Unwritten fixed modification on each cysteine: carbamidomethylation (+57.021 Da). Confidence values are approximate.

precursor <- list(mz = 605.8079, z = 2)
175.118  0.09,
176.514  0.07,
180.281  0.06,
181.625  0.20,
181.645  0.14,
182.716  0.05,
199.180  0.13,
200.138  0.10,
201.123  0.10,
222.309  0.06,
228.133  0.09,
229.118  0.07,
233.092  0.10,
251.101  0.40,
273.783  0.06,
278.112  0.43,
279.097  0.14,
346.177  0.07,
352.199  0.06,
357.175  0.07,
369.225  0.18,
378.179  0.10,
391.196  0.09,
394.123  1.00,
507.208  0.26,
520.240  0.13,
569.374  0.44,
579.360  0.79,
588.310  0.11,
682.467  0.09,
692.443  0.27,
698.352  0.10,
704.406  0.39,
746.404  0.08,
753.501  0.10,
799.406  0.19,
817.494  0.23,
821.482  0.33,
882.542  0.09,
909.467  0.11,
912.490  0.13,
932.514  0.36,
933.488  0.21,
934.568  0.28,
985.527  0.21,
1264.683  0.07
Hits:
- DYDLVPIYGR (confidence 75%)
- none of these (confidence 25%)
Labelled peaks: 175.118 -> y1, 251.101 -> a2, 279.097 -> b2, 378.179 -> y3-NH3, 394.123 -> b3, 507.208 -> b4, 588.310 -> y5-NH3, 704.406 -> y6, 817.494 -> y7, 932.514 -> y8

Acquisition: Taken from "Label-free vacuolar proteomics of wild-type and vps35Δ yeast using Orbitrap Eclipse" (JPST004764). Organism(s): Saccharomyces cerevisiae. The sample: strain: BY4741; material: isolated vacuoles; genotype: wild type; time: stationary phase. Proteins were proteolysed with trypsin. Measured on Orbitrap Eclipse (HCD).